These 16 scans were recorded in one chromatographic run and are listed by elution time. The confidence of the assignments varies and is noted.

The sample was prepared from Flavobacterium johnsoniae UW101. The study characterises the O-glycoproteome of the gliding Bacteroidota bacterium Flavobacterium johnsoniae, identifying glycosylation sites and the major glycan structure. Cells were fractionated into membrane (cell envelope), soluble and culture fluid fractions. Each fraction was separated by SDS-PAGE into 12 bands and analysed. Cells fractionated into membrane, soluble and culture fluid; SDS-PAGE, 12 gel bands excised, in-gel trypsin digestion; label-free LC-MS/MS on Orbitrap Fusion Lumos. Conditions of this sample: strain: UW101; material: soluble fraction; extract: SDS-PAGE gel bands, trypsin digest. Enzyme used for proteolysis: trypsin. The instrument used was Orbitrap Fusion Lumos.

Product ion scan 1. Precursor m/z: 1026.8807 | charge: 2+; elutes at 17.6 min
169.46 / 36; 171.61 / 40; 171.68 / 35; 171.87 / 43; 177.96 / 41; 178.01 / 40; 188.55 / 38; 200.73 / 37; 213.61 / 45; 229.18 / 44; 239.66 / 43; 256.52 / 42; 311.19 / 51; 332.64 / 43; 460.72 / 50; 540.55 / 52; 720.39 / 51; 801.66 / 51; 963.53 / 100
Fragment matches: nothing assigned
Possible identities: unidentified
Measured neutral mass: 2051.747 Da

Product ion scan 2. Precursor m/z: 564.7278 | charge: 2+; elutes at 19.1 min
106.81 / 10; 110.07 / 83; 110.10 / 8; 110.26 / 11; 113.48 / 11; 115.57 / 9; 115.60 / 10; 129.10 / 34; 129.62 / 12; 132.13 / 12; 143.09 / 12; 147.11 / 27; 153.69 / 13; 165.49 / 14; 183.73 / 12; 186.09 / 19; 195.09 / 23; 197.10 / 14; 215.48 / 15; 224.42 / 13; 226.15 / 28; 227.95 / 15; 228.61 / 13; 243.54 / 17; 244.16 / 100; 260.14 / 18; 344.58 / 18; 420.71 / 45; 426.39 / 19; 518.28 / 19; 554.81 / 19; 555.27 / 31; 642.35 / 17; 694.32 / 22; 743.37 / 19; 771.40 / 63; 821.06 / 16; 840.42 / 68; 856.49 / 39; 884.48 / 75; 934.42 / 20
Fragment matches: nothing assigned
Possible identities: no confident match
Measured neutral mass: 1127.441 Da

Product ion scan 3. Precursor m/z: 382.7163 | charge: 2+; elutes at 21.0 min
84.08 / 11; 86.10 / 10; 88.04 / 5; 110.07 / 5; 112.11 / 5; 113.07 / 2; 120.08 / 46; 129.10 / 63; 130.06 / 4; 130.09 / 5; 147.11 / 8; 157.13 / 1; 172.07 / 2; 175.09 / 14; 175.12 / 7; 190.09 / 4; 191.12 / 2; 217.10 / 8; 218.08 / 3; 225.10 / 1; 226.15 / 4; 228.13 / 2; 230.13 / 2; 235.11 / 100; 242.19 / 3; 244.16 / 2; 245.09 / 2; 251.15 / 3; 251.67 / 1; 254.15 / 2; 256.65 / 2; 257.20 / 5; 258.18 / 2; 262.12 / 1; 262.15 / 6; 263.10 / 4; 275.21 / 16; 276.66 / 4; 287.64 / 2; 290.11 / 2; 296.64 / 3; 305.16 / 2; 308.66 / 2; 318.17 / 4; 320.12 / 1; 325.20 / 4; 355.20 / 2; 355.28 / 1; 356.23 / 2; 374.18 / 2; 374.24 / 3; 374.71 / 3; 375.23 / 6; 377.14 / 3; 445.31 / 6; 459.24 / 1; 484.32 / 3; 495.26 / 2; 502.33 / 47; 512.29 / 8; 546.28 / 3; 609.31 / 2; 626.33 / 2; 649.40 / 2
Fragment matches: {"147.11": "y1+", "275.21": "y2+", "262.12": "b3+", "377.14": "b4+", "129.10": "y1-H2O+", "130.09": "y1-NH3+", "257.20": "y2-H2O+", "258.18": "y2-NH3+", "84.08": "immonium K-NH3", "86.10": "immonium L/I", "88.04": "immonium D", "120.08": "immonium F"}
Possible identities:
1. FGGDIKK [very low]
Measured neutral mass: 763.418 Da

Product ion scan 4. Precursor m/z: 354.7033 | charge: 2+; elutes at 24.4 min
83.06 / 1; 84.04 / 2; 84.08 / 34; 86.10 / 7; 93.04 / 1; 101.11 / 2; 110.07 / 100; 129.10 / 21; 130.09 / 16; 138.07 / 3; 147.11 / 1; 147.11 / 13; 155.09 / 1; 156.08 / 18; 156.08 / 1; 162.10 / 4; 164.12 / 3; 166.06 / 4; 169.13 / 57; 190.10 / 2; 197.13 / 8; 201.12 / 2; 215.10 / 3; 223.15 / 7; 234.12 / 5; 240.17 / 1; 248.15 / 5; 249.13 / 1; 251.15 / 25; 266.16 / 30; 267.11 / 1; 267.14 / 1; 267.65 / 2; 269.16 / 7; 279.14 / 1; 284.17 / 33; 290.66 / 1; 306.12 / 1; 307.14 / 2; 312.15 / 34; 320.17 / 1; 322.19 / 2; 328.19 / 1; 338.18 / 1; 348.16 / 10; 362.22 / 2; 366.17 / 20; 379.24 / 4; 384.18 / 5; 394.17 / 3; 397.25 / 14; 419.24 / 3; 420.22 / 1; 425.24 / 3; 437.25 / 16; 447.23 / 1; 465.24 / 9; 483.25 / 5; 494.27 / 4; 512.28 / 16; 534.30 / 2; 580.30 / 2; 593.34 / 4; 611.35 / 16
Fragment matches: nothing assigned
Possible identities: none found
Measured neutral mass: 707.392 Da

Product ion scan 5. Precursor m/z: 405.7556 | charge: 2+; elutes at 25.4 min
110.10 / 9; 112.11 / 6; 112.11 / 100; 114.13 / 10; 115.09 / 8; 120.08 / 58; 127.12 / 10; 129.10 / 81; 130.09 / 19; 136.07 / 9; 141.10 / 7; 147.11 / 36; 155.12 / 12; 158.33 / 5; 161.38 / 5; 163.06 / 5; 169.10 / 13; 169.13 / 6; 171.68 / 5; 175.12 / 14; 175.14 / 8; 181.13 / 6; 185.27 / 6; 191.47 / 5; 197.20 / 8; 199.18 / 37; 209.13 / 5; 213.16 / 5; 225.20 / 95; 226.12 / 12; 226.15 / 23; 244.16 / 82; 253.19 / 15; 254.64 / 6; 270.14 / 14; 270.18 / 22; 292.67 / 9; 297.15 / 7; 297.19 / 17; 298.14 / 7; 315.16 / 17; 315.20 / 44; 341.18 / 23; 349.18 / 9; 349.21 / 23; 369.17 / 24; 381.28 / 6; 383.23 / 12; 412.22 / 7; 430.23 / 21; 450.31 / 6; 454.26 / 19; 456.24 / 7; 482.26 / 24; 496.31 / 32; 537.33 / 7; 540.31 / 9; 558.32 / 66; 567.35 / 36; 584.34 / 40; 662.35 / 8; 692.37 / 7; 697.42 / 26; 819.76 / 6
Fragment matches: {"147.11": "y1+", "244.16": "y2+", "584.34": "y6+", "292.67": "y6++", "697.42": "y7+", "349.21": "y7++", "567.35": "b6+", "129.10": "y1-H2O+", "130.09": "y1-NH3+", "226.15": "y2-H2O+", "199.18": "a2+", "270.18": "internal-LGV", "341.18": "internal-GVPS"}
Possible identities:
1. ILGVPSPK [low]
Measured neutral mass: 809.497 Da

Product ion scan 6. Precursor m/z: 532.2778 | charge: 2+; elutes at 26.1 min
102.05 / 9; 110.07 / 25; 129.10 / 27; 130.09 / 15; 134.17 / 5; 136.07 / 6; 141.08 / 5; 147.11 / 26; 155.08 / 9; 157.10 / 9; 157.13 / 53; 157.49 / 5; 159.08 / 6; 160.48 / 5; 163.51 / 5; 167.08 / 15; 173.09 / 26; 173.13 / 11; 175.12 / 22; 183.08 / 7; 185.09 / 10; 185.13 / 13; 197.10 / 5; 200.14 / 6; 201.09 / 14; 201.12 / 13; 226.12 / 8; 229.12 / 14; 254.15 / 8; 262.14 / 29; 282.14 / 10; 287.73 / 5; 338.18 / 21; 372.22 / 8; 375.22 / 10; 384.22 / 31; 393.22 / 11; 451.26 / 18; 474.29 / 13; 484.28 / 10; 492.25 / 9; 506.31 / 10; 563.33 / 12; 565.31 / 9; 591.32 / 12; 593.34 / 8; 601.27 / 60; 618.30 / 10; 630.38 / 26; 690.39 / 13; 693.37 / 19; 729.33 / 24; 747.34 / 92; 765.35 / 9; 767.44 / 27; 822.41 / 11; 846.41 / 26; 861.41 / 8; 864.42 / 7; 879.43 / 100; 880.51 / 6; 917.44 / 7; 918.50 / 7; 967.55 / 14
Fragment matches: {"175.12": "y1+", "451.26": "y3+", "565.31": "y4+", "693.37": "y5+", "822.41": "y6+", "879.43": "y7+", "185.13": "b2+", "861.41": "y7-H2O+", "157.13": "a2+", "102.05": "immonium E", "136.07": "immonium Y"}
Possible identities:
1. AIGEQNYLR [fairly high]
Modified residues: none; Formula: C46H74N14O15; Matched intensity: 25%; Measured neutral mass: 1062.541 Da

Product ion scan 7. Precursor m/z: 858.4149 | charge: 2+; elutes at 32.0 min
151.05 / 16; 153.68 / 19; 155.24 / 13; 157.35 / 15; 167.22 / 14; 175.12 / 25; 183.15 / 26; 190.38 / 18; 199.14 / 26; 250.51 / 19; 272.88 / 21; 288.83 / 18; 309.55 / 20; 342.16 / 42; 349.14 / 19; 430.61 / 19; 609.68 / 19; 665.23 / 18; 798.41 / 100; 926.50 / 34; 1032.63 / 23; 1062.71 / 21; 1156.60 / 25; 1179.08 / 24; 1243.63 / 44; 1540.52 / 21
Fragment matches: nothing assigned
Possible identities: none found
Measured neutral mass: 1714.815 Da

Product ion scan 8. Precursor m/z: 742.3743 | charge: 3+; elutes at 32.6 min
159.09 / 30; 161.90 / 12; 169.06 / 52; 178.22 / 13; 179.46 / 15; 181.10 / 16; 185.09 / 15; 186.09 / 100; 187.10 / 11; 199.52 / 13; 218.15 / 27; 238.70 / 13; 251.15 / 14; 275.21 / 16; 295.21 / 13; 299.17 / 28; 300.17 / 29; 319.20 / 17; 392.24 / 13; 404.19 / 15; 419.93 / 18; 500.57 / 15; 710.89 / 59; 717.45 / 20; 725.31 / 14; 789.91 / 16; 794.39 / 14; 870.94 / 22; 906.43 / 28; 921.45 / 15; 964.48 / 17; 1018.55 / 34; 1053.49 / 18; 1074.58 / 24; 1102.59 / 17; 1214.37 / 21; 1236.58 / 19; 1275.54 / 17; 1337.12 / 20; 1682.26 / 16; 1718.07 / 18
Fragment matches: {"275.21": "y2+", "717.45": "y6+", "1018.55": "y8+", "870.94": "y14++", "186.09": "b2+", "299.17": "b3+", "169.06": "b2-NH3+", "159.09": "immonium W"}
Possible identities:
1. GQLWYSESQKWDSEILKK [fairly high]
Modified residues: none; Formula: C102H153N25O31; Matched intensity: 33%; Measured neutral mass: 2224.101 Da

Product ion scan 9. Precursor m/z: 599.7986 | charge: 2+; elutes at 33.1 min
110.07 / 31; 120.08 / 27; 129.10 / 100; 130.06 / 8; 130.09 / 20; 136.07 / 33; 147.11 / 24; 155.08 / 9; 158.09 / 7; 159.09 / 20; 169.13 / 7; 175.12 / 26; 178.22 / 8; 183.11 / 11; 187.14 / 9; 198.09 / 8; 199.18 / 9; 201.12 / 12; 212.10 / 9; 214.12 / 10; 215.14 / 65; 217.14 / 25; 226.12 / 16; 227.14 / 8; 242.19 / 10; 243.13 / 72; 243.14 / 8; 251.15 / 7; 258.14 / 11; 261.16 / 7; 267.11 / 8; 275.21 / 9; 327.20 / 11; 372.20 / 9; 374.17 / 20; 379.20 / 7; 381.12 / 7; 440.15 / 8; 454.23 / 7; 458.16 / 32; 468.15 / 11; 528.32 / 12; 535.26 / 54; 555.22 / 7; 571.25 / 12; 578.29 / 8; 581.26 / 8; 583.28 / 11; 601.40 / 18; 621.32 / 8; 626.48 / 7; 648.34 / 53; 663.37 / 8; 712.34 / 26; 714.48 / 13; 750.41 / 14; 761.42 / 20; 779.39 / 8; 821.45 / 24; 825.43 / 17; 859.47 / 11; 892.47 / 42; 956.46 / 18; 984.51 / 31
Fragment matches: {"175.12": "y1+", "712.34": "y5+", "825.43": "y6+", "956.46": "y7+", "243.13": "b2+", "374.17": "b3+", "158.09": "y1-NH3+", "372.20": "y3-CH4SO+", "535.26": "y4-CH4SO+", "648.34": "y5-CH4SO+", "761.42": "y6-CH4SO+", "892.47": "y7-CH4SO+", "215.14": "a2+", "136.07": "immonium Y"}
Possible identities:
1. IEMILYNM[Oxidation]R [low]
Measured neutral mass: 1197.583 Da

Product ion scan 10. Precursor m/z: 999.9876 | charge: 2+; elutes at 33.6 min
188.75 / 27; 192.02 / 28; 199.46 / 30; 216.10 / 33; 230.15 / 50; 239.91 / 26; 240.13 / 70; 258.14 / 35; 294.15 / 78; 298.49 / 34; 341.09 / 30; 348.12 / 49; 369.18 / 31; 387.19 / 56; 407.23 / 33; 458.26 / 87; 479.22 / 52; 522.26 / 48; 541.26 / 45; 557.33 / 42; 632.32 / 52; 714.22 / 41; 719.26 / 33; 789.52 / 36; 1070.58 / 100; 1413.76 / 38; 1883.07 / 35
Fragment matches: {"294.15": "y2+", "407.23": "y3+", "522.26": "y4+", "258.14": "b2+", "387.19": "b3+", "458.26": "y4-CH4SO+", "557.33": "y5-CH4SO+", "1070.58": "y11-CH4SO+", "240.13": "b2-H2O+", "369.18": "b3-H2O+", "541.26": "b5-CH4SO+", "230.15": "a2+", "216.10": "internal-GGT", "348.12": "internal-EAM[Oxidation]"}
Possible identities:
1. EKEAM[Oxidation]FIAGGTNLVDLM[Oxidation]K [medium]
Measured neutral mass: 1997.961 Da

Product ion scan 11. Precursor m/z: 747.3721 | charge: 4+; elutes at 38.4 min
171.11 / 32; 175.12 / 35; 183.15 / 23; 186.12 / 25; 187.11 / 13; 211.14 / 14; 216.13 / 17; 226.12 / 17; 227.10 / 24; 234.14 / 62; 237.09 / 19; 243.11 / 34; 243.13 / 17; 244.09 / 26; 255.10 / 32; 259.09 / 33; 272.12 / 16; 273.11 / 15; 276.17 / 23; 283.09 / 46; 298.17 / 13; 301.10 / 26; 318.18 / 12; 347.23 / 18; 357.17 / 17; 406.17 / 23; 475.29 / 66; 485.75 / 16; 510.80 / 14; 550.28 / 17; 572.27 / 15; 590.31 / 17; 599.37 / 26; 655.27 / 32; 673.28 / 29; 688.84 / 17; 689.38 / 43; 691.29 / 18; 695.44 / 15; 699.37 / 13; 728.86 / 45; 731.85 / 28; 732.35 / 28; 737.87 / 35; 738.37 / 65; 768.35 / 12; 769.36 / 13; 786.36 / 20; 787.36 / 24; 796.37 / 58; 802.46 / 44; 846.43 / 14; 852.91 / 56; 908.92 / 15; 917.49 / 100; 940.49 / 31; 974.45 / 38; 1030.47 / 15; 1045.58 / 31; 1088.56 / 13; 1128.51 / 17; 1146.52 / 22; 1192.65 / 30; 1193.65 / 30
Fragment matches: {"175.12": "y1+", "485.75": "y7++", "550.28": "y8++", "731.85": "y11++", "796.37": "y12++", "852.91": "y13++", "974.45": "y15++", "1146.52": "y18++", "171.11": "b2+", "695.44": "b7+", "787.36": "y12-H2O++", "908.92": "y14-NH3++", "298.17": "internal-PIS", "357.17": "internal-NEI", "732.35": "y11++ isotope"}
Possible identities:
1. IGKPISVSEQNEIESFEEYSEFLRR [fairly high]
Modified residues: none; Formula: C132H204N34O45; Matched intensity: 24%; Measured neutral mass: 2985.459 Da

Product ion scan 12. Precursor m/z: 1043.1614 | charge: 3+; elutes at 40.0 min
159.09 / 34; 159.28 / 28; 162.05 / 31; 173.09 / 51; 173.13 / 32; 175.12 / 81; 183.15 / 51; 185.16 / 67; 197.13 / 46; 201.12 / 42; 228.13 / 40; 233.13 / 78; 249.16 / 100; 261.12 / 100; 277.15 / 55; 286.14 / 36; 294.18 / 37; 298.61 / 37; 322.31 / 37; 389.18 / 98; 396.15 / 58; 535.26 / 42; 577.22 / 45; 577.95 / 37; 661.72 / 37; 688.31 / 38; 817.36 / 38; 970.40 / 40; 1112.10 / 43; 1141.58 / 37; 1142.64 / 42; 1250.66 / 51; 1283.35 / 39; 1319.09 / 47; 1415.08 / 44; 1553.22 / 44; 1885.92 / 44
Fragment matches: nothing assigned
Possible identities: unknown
Measured neutral mass: 3126.462 Da

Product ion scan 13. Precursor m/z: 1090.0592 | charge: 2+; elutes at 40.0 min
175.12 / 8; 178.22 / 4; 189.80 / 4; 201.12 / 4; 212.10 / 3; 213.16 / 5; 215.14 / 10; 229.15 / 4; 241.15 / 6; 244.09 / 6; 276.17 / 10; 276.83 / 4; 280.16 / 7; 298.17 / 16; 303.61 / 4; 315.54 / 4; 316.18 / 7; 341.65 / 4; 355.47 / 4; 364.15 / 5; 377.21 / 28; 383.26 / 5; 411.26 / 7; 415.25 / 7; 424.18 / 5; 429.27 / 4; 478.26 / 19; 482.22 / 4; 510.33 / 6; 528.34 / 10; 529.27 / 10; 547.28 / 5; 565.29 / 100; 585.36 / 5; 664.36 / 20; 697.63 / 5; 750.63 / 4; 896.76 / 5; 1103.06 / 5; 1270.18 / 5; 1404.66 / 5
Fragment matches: nothing assigned
Possible identities: no peptide assigned
Measured neutral mass: 2178.104 Da

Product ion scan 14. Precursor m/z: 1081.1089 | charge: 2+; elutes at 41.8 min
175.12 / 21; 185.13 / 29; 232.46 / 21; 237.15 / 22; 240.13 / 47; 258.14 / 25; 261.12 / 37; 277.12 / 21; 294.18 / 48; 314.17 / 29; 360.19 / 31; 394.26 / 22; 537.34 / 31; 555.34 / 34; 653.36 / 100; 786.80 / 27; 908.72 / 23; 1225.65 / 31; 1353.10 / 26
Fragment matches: {"294.18": "y2+", "653.36": "y5+", "185.13": "b2+", "314.17": "b3+", "555.34": "b5+", "537.34": "b5-H2O+", "240.13": "internal-EK-H2O", "258.14": "internal-EK", "261.12": "internal-PY", "360.19": "internal-PYV"}
Possible identities:
1. IAEKLVGITDNLQIPYVFK [fairly high]
Modified residues: none; Formula: C102H165N23O28; Matched intensity: 66%; Measured neutral mass: 2160.203 Da

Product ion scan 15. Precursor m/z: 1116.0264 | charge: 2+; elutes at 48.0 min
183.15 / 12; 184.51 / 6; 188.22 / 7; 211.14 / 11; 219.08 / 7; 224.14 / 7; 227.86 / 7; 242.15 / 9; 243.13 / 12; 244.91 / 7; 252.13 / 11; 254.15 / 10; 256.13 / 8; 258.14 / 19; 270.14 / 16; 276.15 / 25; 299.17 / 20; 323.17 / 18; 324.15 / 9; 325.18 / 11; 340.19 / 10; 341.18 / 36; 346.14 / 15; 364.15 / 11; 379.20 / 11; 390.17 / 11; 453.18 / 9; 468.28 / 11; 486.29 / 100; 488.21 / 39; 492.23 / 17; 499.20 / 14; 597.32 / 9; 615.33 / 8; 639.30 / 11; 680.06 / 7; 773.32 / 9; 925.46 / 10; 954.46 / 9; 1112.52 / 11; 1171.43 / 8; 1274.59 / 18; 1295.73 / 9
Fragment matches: nothing assigned
Possible identities: no peptide assigned
Measured neutral mass: 2230.038 Da

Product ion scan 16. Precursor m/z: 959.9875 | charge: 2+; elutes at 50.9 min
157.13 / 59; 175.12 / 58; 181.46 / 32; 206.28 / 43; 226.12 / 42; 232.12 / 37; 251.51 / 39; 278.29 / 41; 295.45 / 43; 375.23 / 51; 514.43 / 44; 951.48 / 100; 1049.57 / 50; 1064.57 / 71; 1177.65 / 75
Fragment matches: {"175.12": "y1+", "375.23": "y3+", "951.48": "y8+", "1064.57": "y9+", "1177.65": "y10+", "157.13": "a2+"}
Possible identities:
1. ALEDGQQLLNALYDSLR [fairly high]
Modified residues: none; Formula: C83H135N23O29; Matched intensity: 53%; Measured neutral mass: 1917.960 Da